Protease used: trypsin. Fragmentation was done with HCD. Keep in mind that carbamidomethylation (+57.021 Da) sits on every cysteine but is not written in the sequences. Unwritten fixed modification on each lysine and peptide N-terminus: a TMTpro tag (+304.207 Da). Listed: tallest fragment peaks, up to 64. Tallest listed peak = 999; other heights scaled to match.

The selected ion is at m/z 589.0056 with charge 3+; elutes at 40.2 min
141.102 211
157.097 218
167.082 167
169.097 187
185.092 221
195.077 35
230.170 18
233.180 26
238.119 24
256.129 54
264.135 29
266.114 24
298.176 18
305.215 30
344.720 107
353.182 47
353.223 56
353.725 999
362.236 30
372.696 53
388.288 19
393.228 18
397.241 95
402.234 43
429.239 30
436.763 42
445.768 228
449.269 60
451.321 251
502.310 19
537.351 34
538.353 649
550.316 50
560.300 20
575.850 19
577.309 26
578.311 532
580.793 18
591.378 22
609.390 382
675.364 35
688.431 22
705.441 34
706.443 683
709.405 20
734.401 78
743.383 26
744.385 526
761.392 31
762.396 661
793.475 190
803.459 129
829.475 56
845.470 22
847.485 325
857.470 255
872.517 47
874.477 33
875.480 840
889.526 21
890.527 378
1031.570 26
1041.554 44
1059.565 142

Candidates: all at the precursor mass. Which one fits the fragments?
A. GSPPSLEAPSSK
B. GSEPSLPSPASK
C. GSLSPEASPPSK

Chosen: B (GSEPSLPSPASK). Series b and y, matched ions: 6 for A, 17 for B and 7 for C.

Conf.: 0.99
Peak identities: [(141.102, "PA-28 internal"), (157.097, "PS-28 internal"), (167.082, "PS-18 internal"), (169.097, "PA internal"), (185.092, "PS internal"), (238.119, "SPA-18 internal"), (256.129, "SPA internal"), (298.176, "PSL internal"), (305.215, "whole tag"), (344.720, "y4-18^2+"), (353.182, "PSPA internal"), (353.725, "y4^2+"), (362.236, "b1"), (397.241, "y5^2+"), (436.763, "y6-18^2+"), (445.768, "y6^2+"), (449.269, "b2"), (451.321, "y1"), (502.310, "y7^2+"), (538.353, "y2"), (550.316, "a3"), (560.300, "b3-18"), (578.311, "b3"), (591.378, "y3-18"), (609.390, "y3"), (675.364, "b4"), (688.431, "y4-18"), (706.443, "y4"), (734.401, "a5"), (744.385, "b5-18"), (762.396, "b5"), (793.475, "y5"), (847.485, "a6"), (857.470, "b6-18"), (872.517, "y6-18"), (875.480, "b6"), (890.527, "y6"), (1031.570, "a8"), (1041.554, "b8-18"), (1059.565, "b8")]